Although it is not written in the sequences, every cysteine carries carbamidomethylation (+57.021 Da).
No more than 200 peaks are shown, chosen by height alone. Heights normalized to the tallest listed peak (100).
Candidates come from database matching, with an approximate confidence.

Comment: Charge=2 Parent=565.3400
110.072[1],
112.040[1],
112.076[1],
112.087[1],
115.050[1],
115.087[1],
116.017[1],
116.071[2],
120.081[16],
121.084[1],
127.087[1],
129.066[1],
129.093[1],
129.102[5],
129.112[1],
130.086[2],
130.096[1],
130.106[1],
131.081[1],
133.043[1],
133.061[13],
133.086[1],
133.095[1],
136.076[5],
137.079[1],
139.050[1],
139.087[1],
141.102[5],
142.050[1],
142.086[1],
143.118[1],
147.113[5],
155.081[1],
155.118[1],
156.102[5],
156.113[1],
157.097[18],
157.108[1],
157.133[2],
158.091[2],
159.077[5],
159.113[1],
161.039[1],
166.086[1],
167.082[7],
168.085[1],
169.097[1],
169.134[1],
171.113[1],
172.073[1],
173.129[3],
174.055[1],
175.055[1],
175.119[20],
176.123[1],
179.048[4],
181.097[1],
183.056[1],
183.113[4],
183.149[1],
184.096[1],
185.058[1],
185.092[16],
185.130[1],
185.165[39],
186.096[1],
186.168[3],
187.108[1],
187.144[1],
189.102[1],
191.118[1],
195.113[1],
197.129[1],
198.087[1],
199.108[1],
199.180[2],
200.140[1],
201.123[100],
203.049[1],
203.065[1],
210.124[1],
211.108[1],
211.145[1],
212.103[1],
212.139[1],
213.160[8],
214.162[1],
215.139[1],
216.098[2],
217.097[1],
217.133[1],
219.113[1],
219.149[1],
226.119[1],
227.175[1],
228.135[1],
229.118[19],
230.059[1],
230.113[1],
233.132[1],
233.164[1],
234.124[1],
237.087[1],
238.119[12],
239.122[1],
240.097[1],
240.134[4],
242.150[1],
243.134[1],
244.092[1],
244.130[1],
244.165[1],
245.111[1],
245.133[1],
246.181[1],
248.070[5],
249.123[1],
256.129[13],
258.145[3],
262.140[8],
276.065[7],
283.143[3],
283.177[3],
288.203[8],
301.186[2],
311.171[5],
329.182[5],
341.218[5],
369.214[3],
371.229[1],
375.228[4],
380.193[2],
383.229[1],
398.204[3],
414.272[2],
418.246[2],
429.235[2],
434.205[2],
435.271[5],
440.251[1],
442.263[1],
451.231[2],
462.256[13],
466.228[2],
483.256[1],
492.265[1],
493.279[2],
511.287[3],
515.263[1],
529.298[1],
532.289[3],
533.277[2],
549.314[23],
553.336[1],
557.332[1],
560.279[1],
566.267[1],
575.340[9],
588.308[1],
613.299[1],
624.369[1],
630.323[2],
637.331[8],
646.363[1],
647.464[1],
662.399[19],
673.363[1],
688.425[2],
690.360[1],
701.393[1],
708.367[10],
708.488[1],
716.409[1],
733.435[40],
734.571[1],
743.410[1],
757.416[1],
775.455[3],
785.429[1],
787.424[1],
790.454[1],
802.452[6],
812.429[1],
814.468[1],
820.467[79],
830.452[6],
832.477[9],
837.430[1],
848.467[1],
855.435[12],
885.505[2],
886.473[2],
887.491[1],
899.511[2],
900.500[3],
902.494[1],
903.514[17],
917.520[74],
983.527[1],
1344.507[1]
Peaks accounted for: 175.119 y1 +R, 288.203 y2 +L, 435.271 y3 +F, 549.314 y4 +N, 662.399 y5 +I, 733.435 y6 +A, 820.467 y7 +S, 917.520 y8 +P, 213.160 b2 +LV, 157.108 y1-H2O, 158.091 y1-NH3, 418.246 y3-NH3, 532.289 y4-NH3, 716.409 y6-NH3, 802.452 y7-H2O, 899.511 y8-H2O, 900.500 y8-NH3, 185.165 a2, 131.081 internal SA-CO, 157.097 internal PS-CO, 157.133 internal AI-CO, 159.077 internal SA, 167.082 internal PS-H2O, 169.134 internal VP-CO, 185.092 internal PS, 185.130 internal AI, 197.129 internal VP, 200.140 internal IN-CO, 228.135 internal IN, 238.119 internal PSA-H2O, 256.129 internal PSA, 369.214 internal PSAI, 483.256 internal PSAIN, 630.323 internal PSAINF, 112.087 imm. R-NH3, 120.081 imm. F, 129.112 imm. R, 121.084 imm. F M+1, 168.085 internal PS-H2O M+1, 176.123 y1 M+1, 186.096 internal PS M+1, 186.168 a2 M+1, 214.162 b2 M+1, 239.122 internal PSA-H2O M+1
Interpretation: LVPSAINFLR
Posterior probability: 99%
Modifications: none
Elemental formula: C53H88N14O13
Bonds covered: 8 of 9
Source protein: Nucleolar protein 14 homolog (LOC118270217, A0A9R0D6I3)
Taxon: Spodoptera frugiperda
Observed mass: 1128.665 Da
Stretches of unproven order: L1-V2

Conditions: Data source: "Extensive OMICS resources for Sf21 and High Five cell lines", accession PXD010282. The study's record names Spodoptera frugiperda and Trichoplusia ni. Enzyme: trypsin. Note that fragments of known charge are reported as if singly charged.